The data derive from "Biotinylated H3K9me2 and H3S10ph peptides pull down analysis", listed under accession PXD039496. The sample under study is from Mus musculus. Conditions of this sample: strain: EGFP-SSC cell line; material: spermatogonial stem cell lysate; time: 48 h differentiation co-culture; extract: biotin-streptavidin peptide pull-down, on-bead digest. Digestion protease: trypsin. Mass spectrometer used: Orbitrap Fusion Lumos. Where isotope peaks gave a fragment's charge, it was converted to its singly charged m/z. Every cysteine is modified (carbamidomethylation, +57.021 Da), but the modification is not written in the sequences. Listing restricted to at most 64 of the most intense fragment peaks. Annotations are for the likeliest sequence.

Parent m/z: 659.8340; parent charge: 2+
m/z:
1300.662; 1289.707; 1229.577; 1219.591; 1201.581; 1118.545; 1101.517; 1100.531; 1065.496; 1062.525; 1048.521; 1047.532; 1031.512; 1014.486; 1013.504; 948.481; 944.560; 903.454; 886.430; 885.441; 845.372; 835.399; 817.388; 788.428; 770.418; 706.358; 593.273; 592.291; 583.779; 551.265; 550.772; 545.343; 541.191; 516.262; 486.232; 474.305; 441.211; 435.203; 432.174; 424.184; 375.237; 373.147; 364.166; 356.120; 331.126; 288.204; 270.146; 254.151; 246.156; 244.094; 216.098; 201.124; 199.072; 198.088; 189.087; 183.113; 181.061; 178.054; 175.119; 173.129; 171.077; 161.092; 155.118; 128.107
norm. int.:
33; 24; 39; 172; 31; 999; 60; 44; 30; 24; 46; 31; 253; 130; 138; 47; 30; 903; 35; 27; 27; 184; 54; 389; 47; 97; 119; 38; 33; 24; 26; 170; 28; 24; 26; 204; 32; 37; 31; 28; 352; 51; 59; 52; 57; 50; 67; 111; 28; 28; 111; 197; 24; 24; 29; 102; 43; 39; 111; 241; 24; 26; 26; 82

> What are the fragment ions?
161.092 (int TS-28), 171.077 (int TS-18), 173.129 (a2), 175.119 (y1), 183.113 (b2-18), 189.087 (int TS), 198.088 (int SQ-18), 201.124 (b2), 216.098 (int SQ), 244.094 (int QD), 270.146 (b3-18), 288.204 (y2), 331.126 (int SQD), 375.237 (y3), 432.174 (int TSQD), 474.305 (y4), 516.262 (y9^2+), 545.343 (y5), 550.772 (y10-18^2+), 551.265 (y10-17^2+), 770.418 (y7-18), 788.428 (y7), 845.372 (b8), 885.441 (y8-18), 886.430 (y8-17), 903.454 (y8), 1013.504 (y9-18), 1014.486 (y9-17), 1031.512 (y9), 1100.531 (y10-18), 1101.517 (y10-17), 1118.545 (y10), 1201.581 (y11-18), 1219.591 (y11)

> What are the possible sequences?
- VTSQDENAVSLR	99%

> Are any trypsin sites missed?
There are none.

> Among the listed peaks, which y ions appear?
y1, y2, y3, y4, y5, y7, y8, y9, y10 and y11.